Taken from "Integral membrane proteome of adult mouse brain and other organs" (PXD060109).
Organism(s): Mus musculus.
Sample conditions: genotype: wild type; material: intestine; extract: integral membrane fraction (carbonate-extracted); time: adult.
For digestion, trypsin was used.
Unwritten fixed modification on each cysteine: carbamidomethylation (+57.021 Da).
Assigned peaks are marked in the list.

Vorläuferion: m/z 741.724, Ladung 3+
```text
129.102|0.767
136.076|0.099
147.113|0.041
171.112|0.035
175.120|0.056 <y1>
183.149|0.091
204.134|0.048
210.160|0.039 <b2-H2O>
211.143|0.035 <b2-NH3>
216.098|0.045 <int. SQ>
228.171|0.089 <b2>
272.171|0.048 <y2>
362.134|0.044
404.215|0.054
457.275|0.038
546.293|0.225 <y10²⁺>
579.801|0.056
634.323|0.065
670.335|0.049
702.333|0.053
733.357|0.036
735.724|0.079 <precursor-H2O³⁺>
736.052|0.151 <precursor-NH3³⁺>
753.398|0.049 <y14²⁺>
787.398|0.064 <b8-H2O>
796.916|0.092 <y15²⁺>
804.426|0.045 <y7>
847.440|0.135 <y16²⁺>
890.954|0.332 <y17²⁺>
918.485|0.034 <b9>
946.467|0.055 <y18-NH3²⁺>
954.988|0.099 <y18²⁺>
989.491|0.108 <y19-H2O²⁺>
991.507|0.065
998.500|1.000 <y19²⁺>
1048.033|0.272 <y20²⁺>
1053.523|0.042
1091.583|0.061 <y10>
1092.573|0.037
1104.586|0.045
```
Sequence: KVSQSTSSLVDTSVSTTSRPR [near certain]
PTMs: none | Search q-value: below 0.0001 | Protein match: Patatin-like phospholipase domain-containing protein 6 (Pnpla6, Q3TRM4) | Observed mass: 2222.150 Da | Residues the ladder does not order: S8-L9, V10-D11, T12-V14, S15-R19